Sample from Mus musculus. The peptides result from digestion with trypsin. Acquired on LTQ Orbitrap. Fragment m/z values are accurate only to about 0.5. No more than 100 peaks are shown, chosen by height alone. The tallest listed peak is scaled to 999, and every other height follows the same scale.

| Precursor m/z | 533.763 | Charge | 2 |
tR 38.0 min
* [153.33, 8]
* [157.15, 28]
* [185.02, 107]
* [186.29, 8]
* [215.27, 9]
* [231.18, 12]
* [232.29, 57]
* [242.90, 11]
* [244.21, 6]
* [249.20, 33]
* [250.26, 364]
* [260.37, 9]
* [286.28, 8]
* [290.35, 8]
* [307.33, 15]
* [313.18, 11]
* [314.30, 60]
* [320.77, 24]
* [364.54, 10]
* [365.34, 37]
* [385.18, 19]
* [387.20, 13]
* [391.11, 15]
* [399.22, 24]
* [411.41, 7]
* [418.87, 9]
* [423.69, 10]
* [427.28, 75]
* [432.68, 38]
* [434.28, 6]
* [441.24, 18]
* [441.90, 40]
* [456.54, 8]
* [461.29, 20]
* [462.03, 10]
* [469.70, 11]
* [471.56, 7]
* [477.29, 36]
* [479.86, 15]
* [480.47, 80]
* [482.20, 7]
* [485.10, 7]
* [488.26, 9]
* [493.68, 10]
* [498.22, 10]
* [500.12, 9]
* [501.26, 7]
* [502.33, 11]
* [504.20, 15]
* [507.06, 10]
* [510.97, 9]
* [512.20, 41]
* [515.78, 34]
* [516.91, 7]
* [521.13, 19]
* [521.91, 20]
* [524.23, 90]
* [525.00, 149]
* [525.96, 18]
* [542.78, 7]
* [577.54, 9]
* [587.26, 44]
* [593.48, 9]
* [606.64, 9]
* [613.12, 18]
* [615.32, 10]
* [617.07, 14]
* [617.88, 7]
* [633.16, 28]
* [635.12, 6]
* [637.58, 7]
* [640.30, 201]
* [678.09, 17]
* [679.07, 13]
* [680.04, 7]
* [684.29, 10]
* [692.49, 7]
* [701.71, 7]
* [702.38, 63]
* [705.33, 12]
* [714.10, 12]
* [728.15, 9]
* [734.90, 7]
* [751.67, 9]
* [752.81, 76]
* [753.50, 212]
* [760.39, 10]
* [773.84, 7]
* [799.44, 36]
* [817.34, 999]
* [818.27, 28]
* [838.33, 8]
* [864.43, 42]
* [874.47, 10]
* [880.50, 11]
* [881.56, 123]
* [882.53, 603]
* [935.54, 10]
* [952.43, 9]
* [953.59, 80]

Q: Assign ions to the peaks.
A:
* 250.26 = y2 +PK[+6.0201]
* 365.34 = y3 +D
* 480.47 = y4 +D
* 640.30 = y5 +C[+57.0215]
* 320.77 = y5++
* 753.50 = y6 +L
* 882.53 = y7 +E
* 441.90 = y7++
* 953.59 = y8 +A
* 477.29 = y8++
* 185.02 = b2 +IA
* 314.30 = b3 +E
* 427.28 = b4 +L
* 587.26 = b5 +C[+57.0215]
* 702.38 = b6 +D
* 817.34 = b7 +D
* 232.29 = y2-H2O
* 864.43 = y7-H2O
* 799.44 = b7-H2O
* 157.15 = a2
* 525.00 = prec-H2O++
* 818.27 = b7 13C

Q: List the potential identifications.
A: IAELC[+57.0215]DDPK[+6.0201] (99%)

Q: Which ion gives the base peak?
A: The ion at m/z 817.34 is b7, corresponding to the first 7 residues (IAELCDD), charge 1+.

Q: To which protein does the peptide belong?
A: Vinculin (Vcl, Q64727), residues 418 to 426.

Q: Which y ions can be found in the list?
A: y2, y3, y4, y5, y6, y7 and y8.